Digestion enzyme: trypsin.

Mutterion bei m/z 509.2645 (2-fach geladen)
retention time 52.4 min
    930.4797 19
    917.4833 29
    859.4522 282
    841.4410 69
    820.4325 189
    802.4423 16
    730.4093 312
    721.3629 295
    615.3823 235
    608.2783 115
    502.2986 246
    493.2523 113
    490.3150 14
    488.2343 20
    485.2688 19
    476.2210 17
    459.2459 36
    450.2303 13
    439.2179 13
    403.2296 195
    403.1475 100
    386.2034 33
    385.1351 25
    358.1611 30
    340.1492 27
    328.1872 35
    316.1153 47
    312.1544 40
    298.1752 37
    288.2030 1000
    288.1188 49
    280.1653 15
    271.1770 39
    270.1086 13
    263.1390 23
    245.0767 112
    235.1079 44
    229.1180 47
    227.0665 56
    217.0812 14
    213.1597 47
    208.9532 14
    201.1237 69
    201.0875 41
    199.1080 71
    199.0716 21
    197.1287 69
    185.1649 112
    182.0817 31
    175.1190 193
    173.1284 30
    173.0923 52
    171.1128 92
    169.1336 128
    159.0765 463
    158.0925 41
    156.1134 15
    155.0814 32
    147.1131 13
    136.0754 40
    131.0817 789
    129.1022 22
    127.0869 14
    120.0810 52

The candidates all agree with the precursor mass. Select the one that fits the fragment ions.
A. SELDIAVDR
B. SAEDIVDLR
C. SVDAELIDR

SAEDIVDLR, candidate B. b and y ions with a match: 3 for A, 10 for B and 3 for C.

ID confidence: 99%
Fragment annotation: 288.20 (y2); 131.08 (a2); 159.08 (b2); 730.41 (y6); 859.45 (y7); 502.30 (y4); 615.38 (y5); 403.23 (y3); 175.12 (y1); 185.16 (int. IV-CO); 245.08 (int. ED); 403.15 (b4); 841.44 (y7-H2O); 201.12 (int. DI-CO); 227.07 (int. ED-H2O); 173.09 (int. AE-CO); 288.12 (b3); 229.12 (int. DI); 213.16 (int. IV); 316.12 (int. AED); 158.09 (y1-NH3); 201.09 (int. AE); 271.18 (y2-NH3); 328.19 (int. DIV); 386.20 (y3-NH3); 358.16 (int. EDI); 340.15 (int. EDI-H2O); 385.14 (b4-H2O); 485.27 (y4-NH3); 217.08 (int. ED-CO); 270.11 (b3-H2O)
Probable co-eluting peptide: TPVLDNFGR/2 at m/z 509.77, with 199.11 (b2); 298.18 (b3); 493.25 (y4); 608.28 (y5); 721.36 (y6); 820.43 (y7); 917.48 (y8)